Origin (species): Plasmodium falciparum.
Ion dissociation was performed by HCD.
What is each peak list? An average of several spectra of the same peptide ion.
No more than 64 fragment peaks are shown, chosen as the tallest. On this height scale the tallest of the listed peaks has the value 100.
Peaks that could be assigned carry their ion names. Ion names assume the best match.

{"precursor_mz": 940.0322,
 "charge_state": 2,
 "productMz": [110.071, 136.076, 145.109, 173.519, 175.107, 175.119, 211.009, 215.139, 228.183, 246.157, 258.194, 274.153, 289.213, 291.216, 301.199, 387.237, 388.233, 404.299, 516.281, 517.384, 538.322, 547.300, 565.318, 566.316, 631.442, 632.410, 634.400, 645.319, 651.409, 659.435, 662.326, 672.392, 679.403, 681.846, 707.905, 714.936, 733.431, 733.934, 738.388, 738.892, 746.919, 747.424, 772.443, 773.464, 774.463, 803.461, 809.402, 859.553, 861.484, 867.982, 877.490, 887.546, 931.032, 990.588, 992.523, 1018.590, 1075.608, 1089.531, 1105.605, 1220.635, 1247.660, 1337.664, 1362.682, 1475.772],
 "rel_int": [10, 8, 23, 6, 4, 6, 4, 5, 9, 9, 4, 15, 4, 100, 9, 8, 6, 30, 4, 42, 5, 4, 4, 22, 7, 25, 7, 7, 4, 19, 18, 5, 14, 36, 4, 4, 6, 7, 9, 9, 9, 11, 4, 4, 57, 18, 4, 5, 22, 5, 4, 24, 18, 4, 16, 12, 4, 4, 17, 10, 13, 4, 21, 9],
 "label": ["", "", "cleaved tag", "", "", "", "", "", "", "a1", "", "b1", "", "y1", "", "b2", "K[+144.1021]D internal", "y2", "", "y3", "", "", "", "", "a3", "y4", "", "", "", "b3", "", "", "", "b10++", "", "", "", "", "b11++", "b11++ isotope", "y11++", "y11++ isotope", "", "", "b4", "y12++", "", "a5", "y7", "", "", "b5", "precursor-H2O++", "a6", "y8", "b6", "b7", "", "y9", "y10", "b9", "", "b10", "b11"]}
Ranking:
1) [+144.1021]-EIK[+144.1021]DLMGGDDLIK[+144.1021] - 99%
Elemental formula: C74[13C]9H143N18[15N]3O25S | Share of listed intensity explained: 74% | Stretches of unproven order: G8-D9